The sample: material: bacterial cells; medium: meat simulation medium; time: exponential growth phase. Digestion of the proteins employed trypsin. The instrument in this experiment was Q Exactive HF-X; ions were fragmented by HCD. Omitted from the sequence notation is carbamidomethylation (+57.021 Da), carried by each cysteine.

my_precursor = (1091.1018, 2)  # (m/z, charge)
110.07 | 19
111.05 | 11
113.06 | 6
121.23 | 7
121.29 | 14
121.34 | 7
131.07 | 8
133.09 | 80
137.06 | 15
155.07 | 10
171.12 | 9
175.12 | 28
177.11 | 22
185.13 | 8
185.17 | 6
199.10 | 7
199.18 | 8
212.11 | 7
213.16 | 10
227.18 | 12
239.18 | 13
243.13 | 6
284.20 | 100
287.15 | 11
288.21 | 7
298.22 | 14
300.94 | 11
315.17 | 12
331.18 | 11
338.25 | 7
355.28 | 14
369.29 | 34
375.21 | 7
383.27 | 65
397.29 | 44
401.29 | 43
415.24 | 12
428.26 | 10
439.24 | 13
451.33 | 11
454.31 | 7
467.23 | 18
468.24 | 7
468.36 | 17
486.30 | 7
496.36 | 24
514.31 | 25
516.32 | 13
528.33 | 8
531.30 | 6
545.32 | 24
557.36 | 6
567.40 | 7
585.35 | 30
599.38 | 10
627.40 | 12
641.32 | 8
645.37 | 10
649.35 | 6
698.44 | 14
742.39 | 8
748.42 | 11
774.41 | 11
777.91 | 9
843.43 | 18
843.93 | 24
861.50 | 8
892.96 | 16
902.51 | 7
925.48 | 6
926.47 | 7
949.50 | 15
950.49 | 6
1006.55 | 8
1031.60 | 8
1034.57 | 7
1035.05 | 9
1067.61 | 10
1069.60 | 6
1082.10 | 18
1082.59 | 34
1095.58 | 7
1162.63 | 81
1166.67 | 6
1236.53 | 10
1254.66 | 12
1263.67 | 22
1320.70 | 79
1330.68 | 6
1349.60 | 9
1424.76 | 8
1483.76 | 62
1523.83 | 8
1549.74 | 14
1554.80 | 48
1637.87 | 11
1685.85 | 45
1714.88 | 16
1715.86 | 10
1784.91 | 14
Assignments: 175.12 = y_1 | 288.21 = y_2 | 401.29 = y_3 | 516.32 = y_4 | 645.37 = y_5 | 774.41 = y_6 | 902.51 = y_7 | 1162.63 = y_9 | 1263.67 = y_10 | 1320.70 = y_11 | 1483.76 = y_12 | 742.39 = y_12^2 | 1554.80 = y_13 | 777.91 = y_13^2 | 1685.85 = y_14 | 843.43 = y_14^2 | 1784.91 = y_15 | 892.96 = y_15^2 | 949.50 = y_16^2 | 1034.57 = y_18^2 | 171.12 = b_2 | 284.20 = b_3 | 397.29 = b_4 | 496.36 = b_5 | 627.40 = b_6 | 698.44 = b_7 | 861.50 = b_8 | 369.29 = a_4 | 1082.10 = p-H2O^2 | 1082.59 = p-NH3^2 | 185.17 = internal LV-CO | 199.18 = internal LL-CO | 213.16 = internal LV | 227.18 = internal LL | 383.27 = internal GLLV | 415.24 = internal LVMA | 843.93 = y_14^2+i
Peptide matches: {"IGLLVMAYGTPYKEEDILR": "99%"}
Elemental formula: C100H161N23O29S | Theoretical neutral mass: 2180.1551 Da | Precursor mass error: +15.5 ppm | Protein: Coproporphyrin III ferrochelatase (hemH, A0A2X0R689) | Protein positions: 4-22 | Protein's organism: Brochothrix thermosphacta